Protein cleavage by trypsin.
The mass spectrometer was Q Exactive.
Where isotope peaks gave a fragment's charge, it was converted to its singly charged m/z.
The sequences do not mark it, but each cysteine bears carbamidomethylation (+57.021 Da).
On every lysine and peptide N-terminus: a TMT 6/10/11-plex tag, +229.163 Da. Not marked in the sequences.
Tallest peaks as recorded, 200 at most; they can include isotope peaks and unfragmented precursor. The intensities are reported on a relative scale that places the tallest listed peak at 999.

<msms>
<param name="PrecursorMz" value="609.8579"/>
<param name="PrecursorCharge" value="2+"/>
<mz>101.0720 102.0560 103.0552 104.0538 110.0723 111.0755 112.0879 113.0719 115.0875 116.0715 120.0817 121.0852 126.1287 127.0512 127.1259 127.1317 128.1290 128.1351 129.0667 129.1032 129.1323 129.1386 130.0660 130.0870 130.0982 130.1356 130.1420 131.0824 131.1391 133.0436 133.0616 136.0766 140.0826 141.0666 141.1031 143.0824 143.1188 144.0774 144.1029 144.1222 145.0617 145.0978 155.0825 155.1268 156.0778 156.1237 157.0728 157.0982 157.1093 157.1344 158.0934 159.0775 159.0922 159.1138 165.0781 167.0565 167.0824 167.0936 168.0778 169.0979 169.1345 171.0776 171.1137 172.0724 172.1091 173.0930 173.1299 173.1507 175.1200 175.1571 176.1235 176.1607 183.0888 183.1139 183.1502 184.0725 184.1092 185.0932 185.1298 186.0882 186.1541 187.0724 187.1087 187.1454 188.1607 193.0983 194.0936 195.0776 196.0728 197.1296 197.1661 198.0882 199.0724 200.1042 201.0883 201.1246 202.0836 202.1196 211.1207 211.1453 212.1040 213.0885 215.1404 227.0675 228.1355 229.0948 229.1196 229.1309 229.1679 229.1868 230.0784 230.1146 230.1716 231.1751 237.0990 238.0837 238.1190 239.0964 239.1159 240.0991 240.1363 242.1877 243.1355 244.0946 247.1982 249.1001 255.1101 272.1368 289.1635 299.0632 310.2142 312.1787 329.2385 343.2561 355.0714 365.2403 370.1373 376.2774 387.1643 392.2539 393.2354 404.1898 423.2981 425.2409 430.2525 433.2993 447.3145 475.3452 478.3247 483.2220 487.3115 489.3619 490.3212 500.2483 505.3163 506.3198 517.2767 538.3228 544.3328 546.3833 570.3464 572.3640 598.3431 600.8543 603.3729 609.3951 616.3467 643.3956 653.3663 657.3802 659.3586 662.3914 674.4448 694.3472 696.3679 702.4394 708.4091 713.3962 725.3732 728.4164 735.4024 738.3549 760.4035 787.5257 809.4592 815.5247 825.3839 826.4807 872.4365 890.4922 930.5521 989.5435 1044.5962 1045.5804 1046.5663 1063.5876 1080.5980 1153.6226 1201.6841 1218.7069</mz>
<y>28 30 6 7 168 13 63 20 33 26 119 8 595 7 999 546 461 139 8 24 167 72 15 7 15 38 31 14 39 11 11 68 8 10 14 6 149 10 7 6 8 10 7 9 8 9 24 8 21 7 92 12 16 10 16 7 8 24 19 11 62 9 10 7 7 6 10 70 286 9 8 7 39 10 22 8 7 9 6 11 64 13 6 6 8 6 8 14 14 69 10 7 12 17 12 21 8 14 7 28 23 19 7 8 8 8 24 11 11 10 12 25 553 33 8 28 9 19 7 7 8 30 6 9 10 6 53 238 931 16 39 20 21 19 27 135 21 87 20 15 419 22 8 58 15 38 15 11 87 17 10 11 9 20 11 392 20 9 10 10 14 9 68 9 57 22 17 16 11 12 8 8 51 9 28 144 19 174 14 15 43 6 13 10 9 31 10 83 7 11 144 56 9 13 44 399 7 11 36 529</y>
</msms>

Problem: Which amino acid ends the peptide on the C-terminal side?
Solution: Residue: arginine (R).

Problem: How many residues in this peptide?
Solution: The peptide has 8 residues.

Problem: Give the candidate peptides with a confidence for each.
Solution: YLPVLDNR (almost certain, 99%)

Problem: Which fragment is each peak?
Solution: 127.1259 -> reporter | 289.1635 -> y2 | 126.1287 -> reporter | 230.1716 -> whole tag | 127.1317 -> reporter | 1218.7069 -> precursor | 128.1290 -> reporter | 393.2354 -> b1 | 506.3198 -> b2 | 175.1200 -> y1 | 272.1368 -> y2-NH3 | 713.3962 -> y6 | 129.1323 -> reporter | 702.4394 -> b4 | 930.5521 -> b6 | 128.1351 -> reporter | 365.2403 -> a1 | 158.0934 -> y1-NH3 | 478.3247 -> a2 | 826.4807 -> y7 | 129.1386 -> reporter | 197.1296 -> int PV | 136.0766 -> imm. Y | 112.0879 -> imm. R-NH3 | 169.1345 -> int PV-CO | 425.2409 -> int PVLD | 603.3729 -> b3 | 674.4448 -> a4 | 131.1391 -> reporter | 310.2142 -> int LPV | 130.1356 -> reporter | 231.1751 -> whole tag isotope | 815.5247 -> b5 | 130.1420 -> reporter | 211.1453 -> int LP | 696.3679 -> y6-NH3 | 229.1196 -> int LD | 183.1502 -> int LP-CO | 404.1898 -> y3 | 201.1246 -> int LD-CO | 157.1093 -> y1-H2O | 387.1643 -> y3-NH3 | 500.2483 -> y4-NH3 | 517.2767 -> y4 | 616.3467 -> y5 | 230.0784 -> int DN | 787.5257 -> a5 | 600.8543 -> precursor-H2O(2+) | 809.4592 -> y7-NH3 | 1044.5962 -> b7 | 202.0836 -> int DN-CO | 423.2981 -> int LPVL | 176.1235 -> y1 isotope